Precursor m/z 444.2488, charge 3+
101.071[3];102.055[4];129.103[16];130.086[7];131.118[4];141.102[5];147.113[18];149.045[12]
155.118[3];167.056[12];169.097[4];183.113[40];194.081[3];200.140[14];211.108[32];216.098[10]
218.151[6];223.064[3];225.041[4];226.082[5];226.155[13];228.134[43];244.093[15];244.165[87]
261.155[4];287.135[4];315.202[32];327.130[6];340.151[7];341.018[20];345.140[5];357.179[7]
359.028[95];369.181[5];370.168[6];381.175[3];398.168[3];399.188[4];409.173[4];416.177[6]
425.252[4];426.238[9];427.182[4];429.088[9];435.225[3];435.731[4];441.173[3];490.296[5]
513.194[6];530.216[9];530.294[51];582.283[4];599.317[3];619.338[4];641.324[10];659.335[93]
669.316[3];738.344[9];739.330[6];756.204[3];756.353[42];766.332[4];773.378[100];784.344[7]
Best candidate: KDQINIETKNK (good)
Molecular formula: C56H99N17O20
Theoretical neutral mass: 1329.7252 Da
Explained intensity: 7%
Bonds covered: 5 of 10
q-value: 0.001
Species: Mus musculus
Neutral mass: 1329.725 Da
Labelled peaks:
101.071[3] [imm. Q];102.055[4] [imm. E];129.103[16] [y(1)-H2O];130.086[7] [y(1)-NH3];131.118[4] [n/a];141.102[5] [n/a];147.113[18] [y(1)];149.045[12] [n/a]
155.118[3] [n/a];167.056[12] [n/a];169.097[4] [n/a];183.113[40] [n/a];194.081[3] [n/a];200.140[14] [n/a];211.108[32] [n/a];216.098[10] [n/a]
218.151[6] [n/a];223.064[3] [n/a];225.041[4] [n/a];226.082[5] [n/a];226.155[13] [n/a];228.134[43] [n/a];244.093[15] [n/a];244.165[87] [n/a]
261.155[4] [y(2)];287.135[4] [n/a];315.202[32] [n/a];327.130[6] [n/a];340.151[7] [n/a];341.018[20] [n/a];345.140[5] [n/a];357.179[7] [n/a]
359.028[95] [n/a];369.181[5] [n/a];370.168[6] [n/a];381.175[3] [n/a];398.168[3] [n/a];399.188[4] [n/a];409.173[4] [n/a];416.177[6] [n/a]
425.252[4] [n/a];426.238[9] [n/a];427.182[4] [n/a];429.088[9] [n/a];435.225[3] [n/a];435.731[4] [n/a];441.173[3] [n/a];490.296[5] [y(4)]
513.194[6] [n/a];530.216[9] [n/a];530.294[51] [n/a];582.283[4] [b(5)-NH3];599.317[3] [b(5)];619.338[4] [y(5)];641.324[10] [n/a];659.335[93] [n/a]
669.316[3] [n/a];738.344[9] [n/a];739.330[6] [n/a];756.204[3] [n/a];756.353[42] [n/a];766.332[4] [n/a];773.378[100] [n/a];784.344[7] [n/a]
Looks chimeric with: LNESQAPK/2 at m/z 443.74, with 228.134 -> b(2); 244.165 -> y(2); 315.202 -> y(3); 357.179 -> b(3); 530.294 -> y(5); 659.335 -> y(6); 773.378 -> y(7)

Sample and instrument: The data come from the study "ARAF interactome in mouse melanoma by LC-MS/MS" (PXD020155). The analysed material came from Mus musculus. Experimental condition: strain: NRAS-mutated mouse melanoma cells; material: cultured melanoma cells; medium: HAM F-12 with 10% fetal bovine serum; extract: anti-ARAF immunoprecipitation, on-bead tryptic digest. Peptides were generated by digestion with trypsin. Tandem mass spectra were obtained on Q Exactive HF-X by means of HCD fragmentation.